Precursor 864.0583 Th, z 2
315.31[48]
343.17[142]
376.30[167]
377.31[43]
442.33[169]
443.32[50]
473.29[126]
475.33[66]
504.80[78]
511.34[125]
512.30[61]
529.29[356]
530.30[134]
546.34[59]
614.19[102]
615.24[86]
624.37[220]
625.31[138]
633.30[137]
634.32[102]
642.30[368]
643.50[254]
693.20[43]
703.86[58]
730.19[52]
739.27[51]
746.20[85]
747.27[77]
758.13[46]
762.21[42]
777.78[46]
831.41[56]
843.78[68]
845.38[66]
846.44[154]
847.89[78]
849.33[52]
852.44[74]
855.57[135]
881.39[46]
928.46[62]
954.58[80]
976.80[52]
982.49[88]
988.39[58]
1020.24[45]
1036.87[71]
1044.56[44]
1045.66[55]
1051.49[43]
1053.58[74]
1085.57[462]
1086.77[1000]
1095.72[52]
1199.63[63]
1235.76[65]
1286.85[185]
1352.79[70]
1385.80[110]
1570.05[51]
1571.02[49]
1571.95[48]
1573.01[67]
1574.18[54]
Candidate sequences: {"(tmt)-LVSIPELLSAVK(tmt)": "99%"}
Chemical formula: C75[13C]8H145N15[15N]2O21 | Matched intensity: 37% | Cleavages seen: 9 of 11 | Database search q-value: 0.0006 | Protein: Ubiquitin carboxyl-terminal hydrolase 24 (USP24, Q9UPU5)
Peak identities: 376.30: y1, 475.33: y2, 546.34: y3, 633.30: y4, 988.39: y7, 1085.57: y8, 343.17: b1, 442.33: b2, 529.29: b3, 642.30: b4, 739.27: b5, 511.34: b3-H2O, 624.37: b4-H2O, 315.31: a1, 377.31: y1 13C, 443.32: b2 13C, 530.30: b3 13C

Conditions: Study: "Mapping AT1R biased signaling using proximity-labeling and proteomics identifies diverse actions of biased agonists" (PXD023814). Biological source: Homo sapiens. Doxycycline-induced AT1R-APEX cells, biotin-phenol/H2O2 labeling, TCA precipitation, streptavidin enrichment, LysC/trypsin on-bead digestion, SL-TMT labeling and pooling, Sep-Pak C18; Orbitrap Fusion / Fusion Lumos LC-MS/MS. Digestion protease: trypsin. Fragment ions were generated by CID. Expect fragment mass errors of up to 0.5 m/z.